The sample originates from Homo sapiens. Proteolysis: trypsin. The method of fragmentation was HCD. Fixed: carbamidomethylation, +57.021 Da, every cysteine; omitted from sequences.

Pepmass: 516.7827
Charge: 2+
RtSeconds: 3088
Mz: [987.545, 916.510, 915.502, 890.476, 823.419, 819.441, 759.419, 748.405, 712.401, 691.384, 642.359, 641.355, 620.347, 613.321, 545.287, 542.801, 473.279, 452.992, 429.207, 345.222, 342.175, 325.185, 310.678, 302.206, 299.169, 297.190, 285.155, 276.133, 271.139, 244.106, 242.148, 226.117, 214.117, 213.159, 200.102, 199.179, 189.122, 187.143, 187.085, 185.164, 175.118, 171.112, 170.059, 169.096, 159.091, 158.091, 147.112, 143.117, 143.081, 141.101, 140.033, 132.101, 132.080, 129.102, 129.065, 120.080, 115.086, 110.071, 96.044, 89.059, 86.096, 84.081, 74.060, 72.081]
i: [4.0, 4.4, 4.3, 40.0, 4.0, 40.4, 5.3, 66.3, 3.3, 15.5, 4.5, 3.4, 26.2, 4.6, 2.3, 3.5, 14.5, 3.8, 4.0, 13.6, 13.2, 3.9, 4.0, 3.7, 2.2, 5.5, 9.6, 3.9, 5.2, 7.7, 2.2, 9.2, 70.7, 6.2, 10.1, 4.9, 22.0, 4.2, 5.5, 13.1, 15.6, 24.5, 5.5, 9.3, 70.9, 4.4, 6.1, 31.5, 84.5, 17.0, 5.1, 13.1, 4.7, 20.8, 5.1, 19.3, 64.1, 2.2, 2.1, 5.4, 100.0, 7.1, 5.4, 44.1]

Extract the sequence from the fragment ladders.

The precursor is at m/z 516.7827, its charge is 2+, and its neutral mass is 1031.551 Da.

y ions read from the C-terminal end; the starting point is water plus a proton (19.018):
y1 175.118: +156.100 = R
y3 345.222: +170.104 = a gap that may be A + V, or G + L/I (this step gives no order)
y4 473.279: +128.057 = Q
y5 620.347: +147.068 = F
y6 691.384: +71.037 = A
y7 748.405: +57.021 = G
y8 819.441: +71.036 = A
y9 890.476: +71.035 = A
Mass difference, last y ion to MH+: 142.08 = a gap consistent with A + A

b ions in order from the N-terminus, measured from a proton (1.007):
b ion 143.081: +142.074 = a gap consistent with A + A
b ion 214.117: +71.036 = A
b ion 285.155: +71.038 = A
b ion 342.175: +57.020 = G

Putting the steps together: [142.074 Da]AAGAFQ[170.104 Da]R. This is not a full sequence.

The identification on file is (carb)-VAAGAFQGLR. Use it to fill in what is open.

(carb)-V weighs 142.074, for the gap of 142.074.
GL weighs 170.106, for the gap of 170.104.
Whole peptide: calculated 1031.551 Da, measured 1031.551.

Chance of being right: 0.99
Ion assignments:
72.081 → immonium V
86.096 → immonium L/I
115.086 → a1
120.080 → immonium F
129.065 → int(AG)
143.081 → b1
143.117 → int(GL-CO)
158.091 → y1-NH3
171.112 → int(GL)
175.118 → y1
200.102 → int(AAG)
214.117 → b2
271.139 → int(AAGA)
276.133 → int(FQ)
285.155 → b3
299.169 → int(QGL)
310.678 → y5^2
342.175 → b4
345.222 → y3
473.279 → y4
620.347 → y5
691.384 → y6
748.405 → y7
819.441 → y8
890.476 → y9